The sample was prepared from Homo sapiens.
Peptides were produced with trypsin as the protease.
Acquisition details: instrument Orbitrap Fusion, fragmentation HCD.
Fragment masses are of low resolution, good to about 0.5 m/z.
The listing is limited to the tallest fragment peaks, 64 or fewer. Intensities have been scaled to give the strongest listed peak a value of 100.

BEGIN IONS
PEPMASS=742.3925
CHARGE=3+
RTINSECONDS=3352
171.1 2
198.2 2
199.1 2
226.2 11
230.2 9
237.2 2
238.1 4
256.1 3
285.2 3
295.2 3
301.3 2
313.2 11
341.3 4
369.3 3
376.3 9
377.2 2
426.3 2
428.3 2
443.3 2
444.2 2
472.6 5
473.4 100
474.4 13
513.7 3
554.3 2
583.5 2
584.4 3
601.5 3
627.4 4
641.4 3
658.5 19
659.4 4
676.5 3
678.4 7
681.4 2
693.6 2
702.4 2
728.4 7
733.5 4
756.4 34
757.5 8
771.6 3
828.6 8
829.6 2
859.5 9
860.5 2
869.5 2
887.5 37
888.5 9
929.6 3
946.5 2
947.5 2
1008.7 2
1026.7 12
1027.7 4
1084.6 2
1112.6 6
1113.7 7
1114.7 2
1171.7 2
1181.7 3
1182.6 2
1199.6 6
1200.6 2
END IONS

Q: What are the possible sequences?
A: [TMT6plex]-AGDPGEMPQSPTGLGQPK[TMT6plex]
Confidence: high

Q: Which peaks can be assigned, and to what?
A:
| m/z | ion |
|---|---|
| 376.3 | y1 |
| 473.4 | y2 |
| 601.5 | y3 |
| 658.5 | y4 |
| 771.6 | y5 |
| 929.6 | y7 |
| 1026.7 | y8 |
| 1113.7 | y9 |
| 301.3 | b1 |
| 627.4 | b5 |
| 756.4 | b6 |
| 887.5 | b7 |
| 1112.6 | b9 |
| 1199.6 | b10 |
| 584.4 | y3-NH3 |
| 641.4 | y4-NH3 |
| 1181.7 | b10-H2O |
| 859.5 | a7 |
| 377.2 | y1 isotope |
| 474.4 | y2 isotope |
| 659.4 | y4 isotope |
| 757.5 | b6 isotope |
| 888.5 | b7 isotope |
| 1027.7 | y8 isotope |
| 1114.7 | y9 isotope |
| 1200.6 | b10 isotope |

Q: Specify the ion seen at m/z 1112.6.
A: m/z 1112.6 is b9: the first 9 residues (AGDPGEMPQ), charge 1+.

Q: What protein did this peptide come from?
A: Bromodomain adjacent to zinc finger domain protein 2A (BAZ2A, Q9UIF9), residues 1388 to 1405.

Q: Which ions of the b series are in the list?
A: b1, b5, b6, b7, b9 and b10.